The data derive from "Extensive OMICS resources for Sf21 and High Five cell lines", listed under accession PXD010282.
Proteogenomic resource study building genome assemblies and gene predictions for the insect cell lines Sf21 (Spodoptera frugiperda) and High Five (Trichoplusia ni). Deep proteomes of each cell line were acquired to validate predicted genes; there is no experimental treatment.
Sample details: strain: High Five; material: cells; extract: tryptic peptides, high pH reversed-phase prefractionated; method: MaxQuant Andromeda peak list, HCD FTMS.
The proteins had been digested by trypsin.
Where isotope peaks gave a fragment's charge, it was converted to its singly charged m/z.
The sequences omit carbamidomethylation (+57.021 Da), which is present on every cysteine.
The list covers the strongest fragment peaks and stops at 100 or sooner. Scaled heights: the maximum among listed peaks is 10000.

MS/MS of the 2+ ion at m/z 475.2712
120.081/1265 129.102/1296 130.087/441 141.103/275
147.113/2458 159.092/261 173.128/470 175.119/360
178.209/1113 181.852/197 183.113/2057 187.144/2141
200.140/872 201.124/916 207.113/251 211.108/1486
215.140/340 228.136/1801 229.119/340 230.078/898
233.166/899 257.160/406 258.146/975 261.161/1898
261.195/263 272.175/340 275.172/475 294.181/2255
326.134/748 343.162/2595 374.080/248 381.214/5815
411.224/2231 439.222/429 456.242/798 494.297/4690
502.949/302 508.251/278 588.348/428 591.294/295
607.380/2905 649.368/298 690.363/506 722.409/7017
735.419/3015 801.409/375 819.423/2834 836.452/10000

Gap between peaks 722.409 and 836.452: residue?
Between the peaks lies a gap of 114.043, matching asparagine (N), for which the residue mass is 114.043.

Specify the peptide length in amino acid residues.
8 residues.

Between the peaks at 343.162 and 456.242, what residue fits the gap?
Gap: 113.080 | Match: leucine or isoleucine (L/I) | Residue mass: 113.084

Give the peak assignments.
147.11  y(1) +K
294.18  y(2) +F
381.21  y(3) +S
494.30  y(4) +L
607.38  y(5) +L
722.41  y(6) +D
836.45  y(7) +N
228.14  b(2) +LN
343.16  b(3) +D
456.24  b(4) +L
129.10  y(1)-18
130.09  y(1)-17
819.42  y(7)-17
211.11  b(2)-17
326.13  b(3)-17
439.22  b(4)-17
200.14  a(2)
173.13  int(LS-28)
183.11  int(LS-18)
201.12  int(LS)
229.12  int(DL)
230.08  int(ND)
120.08  Imm-F

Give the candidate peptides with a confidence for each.
LNDLLSFK
Match probability: 99%
Could also be: n/a

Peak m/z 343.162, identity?
m/z 343.162 = b(3); the first 3 residues (LND), charge 1+.

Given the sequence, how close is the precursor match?
Theory gives m/z 475.2713; the error is then -0.2 ppm.

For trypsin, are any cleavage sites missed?
Missed cleavages: none.